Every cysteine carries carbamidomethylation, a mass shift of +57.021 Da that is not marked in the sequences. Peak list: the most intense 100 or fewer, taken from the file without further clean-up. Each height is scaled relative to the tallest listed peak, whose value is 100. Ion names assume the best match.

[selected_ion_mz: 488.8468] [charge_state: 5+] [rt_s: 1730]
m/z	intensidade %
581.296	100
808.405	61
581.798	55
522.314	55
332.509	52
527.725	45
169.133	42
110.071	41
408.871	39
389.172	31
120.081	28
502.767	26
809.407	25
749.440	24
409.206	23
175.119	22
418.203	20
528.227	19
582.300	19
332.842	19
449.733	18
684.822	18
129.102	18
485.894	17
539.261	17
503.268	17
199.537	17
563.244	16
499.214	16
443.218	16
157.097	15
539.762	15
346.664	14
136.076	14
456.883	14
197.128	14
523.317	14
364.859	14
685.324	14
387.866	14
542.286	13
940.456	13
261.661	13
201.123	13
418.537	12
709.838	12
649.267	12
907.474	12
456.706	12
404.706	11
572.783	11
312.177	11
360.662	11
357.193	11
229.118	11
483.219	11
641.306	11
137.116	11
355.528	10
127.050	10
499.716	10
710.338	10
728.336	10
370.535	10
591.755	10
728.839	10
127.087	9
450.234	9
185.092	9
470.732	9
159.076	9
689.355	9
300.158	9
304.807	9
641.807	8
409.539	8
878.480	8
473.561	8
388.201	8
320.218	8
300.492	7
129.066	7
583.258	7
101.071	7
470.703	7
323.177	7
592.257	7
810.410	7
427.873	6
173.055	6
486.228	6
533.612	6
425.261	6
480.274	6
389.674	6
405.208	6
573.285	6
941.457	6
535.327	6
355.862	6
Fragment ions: 101.071 immonium Q; 110.071 immonium H; 175.119 y1; 261.661 y4(2+); 300.158 b7(3+); 300.492 b7(3+) isotope; 312.177 y2; 332.509 b8(3+); 332.842 b8(3+) isotope; 357.193 b5(2+); 364.859 b9(3+); 404.706 y8(2+); 405.208 y8(2+) isotope; 418.203 b10(3+); 418.537 b10(3+) isotope; 425.261 y3; 449.733 b7(2+); 450.234 b7(2+) isotope; 483.219 int. PVGGGD; 502.767 y10(2+); 503.268 y10(2+) isotope; 522.314 y4; 523.317 y4 isotope; 709.838 b12-18(2+); 710.338 b12-18(2+) isotope; 808.405 y8; 809.407 y8 isotope; 810.410 y8 2nd isotope; 907.474 y9
Hits:
* RRREDQGPPCPSPVGGGDPLHR	confident, 99%
PTMs: only the fixed ones
Explained intensity: 34%
Taxon: Homo sapiens
Neutral mass: 2439.198 Da

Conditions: The analysed material came from Homo sapiens. Sample conditions: strain: HEK293; material: cells; method: SILAC labelling; fraction: 03. The proteins had been digested by trypsin. Fragmented by HCD.